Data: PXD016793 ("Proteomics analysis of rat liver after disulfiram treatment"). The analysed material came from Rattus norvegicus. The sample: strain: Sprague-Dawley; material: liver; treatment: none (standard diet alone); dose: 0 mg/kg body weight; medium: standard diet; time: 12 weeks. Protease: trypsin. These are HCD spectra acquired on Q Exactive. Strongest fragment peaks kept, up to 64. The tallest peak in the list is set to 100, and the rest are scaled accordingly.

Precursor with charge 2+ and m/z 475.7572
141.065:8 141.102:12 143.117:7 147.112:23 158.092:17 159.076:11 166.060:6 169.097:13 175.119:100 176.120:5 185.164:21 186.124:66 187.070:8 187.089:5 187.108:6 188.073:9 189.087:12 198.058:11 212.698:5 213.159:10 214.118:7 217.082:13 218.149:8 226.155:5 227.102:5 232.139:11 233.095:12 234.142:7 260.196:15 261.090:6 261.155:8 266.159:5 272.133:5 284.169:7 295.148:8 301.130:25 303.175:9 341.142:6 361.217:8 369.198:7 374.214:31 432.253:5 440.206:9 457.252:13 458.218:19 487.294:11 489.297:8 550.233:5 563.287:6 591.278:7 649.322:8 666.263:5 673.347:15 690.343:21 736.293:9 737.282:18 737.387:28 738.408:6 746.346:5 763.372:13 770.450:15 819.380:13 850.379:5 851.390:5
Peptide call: NVPENLHK - good
Mass error: +1.8 ppm | Intensity explained: 20% | Cleavages seen: 4 of 7 | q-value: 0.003 | Protein match: Endoribonuclease LACTB2 (Lactb2, Q561R9) | Species: Rattus norvegicus | Measured neutral mass: 949.500 Da
Peaks accounted for:
- 186.124: a2
- 737.387: y6
- 147.112: y1
- 440.206: b4
- 649.322: b6-H2O
- 214.118: b2
- 284.169: y2
- 369.198: y6 2+
- 266.159: y2-H2O